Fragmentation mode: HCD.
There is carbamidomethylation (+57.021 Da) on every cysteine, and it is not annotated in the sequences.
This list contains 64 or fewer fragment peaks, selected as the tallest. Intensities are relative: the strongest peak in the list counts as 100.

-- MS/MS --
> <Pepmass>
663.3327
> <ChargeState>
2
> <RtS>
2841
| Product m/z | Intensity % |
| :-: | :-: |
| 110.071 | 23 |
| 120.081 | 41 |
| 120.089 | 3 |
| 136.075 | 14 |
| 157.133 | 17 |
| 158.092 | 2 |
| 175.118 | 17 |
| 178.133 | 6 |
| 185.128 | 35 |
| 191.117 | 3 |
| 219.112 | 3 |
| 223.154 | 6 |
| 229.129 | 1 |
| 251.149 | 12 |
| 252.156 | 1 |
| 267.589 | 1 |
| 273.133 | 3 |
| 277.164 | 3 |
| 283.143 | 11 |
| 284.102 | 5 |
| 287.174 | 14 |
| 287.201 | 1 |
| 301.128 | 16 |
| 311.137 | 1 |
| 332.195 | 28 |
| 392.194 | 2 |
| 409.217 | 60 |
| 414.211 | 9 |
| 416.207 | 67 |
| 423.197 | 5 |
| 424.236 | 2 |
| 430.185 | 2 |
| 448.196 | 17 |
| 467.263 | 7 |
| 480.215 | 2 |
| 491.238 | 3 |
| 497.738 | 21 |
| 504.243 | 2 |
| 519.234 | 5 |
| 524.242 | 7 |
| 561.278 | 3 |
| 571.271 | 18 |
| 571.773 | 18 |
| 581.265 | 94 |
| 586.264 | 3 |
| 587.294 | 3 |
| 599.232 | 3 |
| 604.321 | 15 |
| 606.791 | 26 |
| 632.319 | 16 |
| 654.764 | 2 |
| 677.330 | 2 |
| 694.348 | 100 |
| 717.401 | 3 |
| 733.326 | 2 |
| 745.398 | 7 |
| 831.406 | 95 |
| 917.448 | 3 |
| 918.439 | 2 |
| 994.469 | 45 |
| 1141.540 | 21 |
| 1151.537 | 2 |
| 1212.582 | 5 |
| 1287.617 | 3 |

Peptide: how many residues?
11 residues long.

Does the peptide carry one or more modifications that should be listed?
None to report.

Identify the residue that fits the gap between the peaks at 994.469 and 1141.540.
The peaks are 147.071 apart, matching phenylalanine (F) with residue mass 147.068.

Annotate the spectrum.
110.071 imm H
120.081 imm F
136.075 imm Y
157.133 a2
158.092 y1-NH3
175.118 y1
185.128 b2
191.117 int AF-CO
219.112 int AF
223.154 int HL-CO
229.129 y2-NH3
251.149 int HL
273.133 int YH-CO
283.143 int FY-CO
301.128 int YH
311.137 int FY
332.195 b3
392.194 y3-NH3
409.217 y3
414.211 int YHL
416.207 y7(2+)
423.197 int HLGD
448.196 int FYH
497.738 y8(2+)
519.234 int AFYH
524.242 y4
561.278 int FYHL
571.271 y9(2+)
571.773 y9(2+) M+1
581.265 y5
604.321 a5
606.791 y10(2+)
632.319 b5
694.348 y6
717.401 a6
745.398 b6
831.406 y7
917.448 b8
994.469 y8
1141.540 y9
1151.537 b10
1212.582 y10

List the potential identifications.
IAFYHLGDYAR
Certainty: near certain
Other possibilities: none

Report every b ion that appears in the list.
b2, b3, b5, b6, b8 and b10.

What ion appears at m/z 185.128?
The m/z 185.128 peak is b2, meaning the first 2 residues (IA), charge 1+.

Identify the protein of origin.
Tetratricopeptide repeat protein 9B (TTC9B, Q8N6N2), residues 179 to 189.